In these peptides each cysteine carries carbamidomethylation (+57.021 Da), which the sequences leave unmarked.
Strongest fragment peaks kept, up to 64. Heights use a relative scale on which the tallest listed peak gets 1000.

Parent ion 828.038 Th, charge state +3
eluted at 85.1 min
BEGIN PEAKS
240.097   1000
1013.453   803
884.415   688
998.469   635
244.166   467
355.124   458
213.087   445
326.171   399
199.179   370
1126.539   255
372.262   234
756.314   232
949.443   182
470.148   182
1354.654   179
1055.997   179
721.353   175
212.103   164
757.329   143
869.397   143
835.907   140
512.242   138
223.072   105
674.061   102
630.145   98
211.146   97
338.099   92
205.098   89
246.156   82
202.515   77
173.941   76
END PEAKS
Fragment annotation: 244.166 y2 +PK | 372.262 y3 +K | 721.353 y6 +SM(+15.99)D | 884.415 y7 +Y | 1013.453 y8 +E | 1126.539 y9 +L | 1354.654 y11 +DL | 949.443 y15++ | 240.097 b2-H2O | 355.124 b3-H2O | 470.148 b4-H2O | 213.087 internal DP | 326.171 internal PDL | 756.314 internal PDLWED
Rank 1: EQDDPDLWEDLLEYSM(+15.99)DKPK
Match probability: 0.90
Modified residues: oxidation on M16
Matched intensity: 68%
Bonds covered: 8 of 19
From protein: Vps41 beta-propeller domain-containing protein (SMACR_07507, A0A8S8ZB61)
Taxon: Sordaria macrospora
Residues the ladder does not order: E1-P5, D6-E9, D10-L11, S15-D17, P19-K20

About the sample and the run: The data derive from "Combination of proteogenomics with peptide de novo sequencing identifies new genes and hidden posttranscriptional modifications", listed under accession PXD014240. This sample is of Sordaria macrospora origin. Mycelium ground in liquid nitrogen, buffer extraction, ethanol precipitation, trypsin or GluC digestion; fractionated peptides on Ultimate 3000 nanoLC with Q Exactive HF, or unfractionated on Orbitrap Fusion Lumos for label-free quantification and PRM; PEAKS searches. The digest was prepared with trypsin.